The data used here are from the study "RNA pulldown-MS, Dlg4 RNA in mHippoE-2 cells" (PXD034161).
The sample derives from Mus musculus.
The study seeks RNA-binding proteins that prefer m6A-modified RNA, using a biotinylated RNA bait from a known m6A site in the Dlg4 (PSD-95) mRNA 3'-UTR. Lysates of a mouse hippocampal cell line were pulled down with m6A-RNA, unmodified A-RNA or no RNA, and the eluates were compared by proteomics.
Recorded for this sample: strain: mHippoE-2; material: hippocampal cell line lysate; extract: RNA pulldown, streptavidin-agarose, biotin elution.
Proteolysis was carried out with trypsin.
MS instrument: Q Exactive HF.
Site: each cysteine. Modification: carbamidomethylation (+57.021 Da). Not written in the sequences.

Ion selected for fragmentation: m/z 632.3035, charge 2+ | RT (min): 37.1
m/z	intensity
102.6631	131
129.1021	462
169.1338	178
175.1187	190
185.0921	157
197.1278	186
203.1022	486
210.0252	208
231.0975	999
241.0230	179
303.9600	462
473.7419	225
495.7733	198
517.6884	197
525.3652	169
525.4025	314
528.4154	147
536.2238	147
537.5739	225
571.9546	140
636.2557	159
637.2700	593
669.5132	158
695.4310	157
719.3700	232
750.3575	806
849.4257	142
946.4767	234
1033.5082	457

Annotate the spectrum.
175.1187 y1 +R; 536.2238 y4 +NSC; 637.2700 y5 +T; 750.3575 y6 +L; 849.4257 y7 +V; 946.4767 y8 +P; 473.7419 y8 2+; 1033.5082 y9 +S; 231.0975 b2 +TE; 203.1022 a2; 169.1338 int(PV-CO); 185.0921 int(SP); 197.1278 int(PV)

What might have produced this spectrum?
{"TESPVLTNSCR": "99%"}

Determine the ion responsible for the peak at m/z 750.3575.
m/z 750.3575: y6, the last 6 residues (LTNSCR), charge 1+.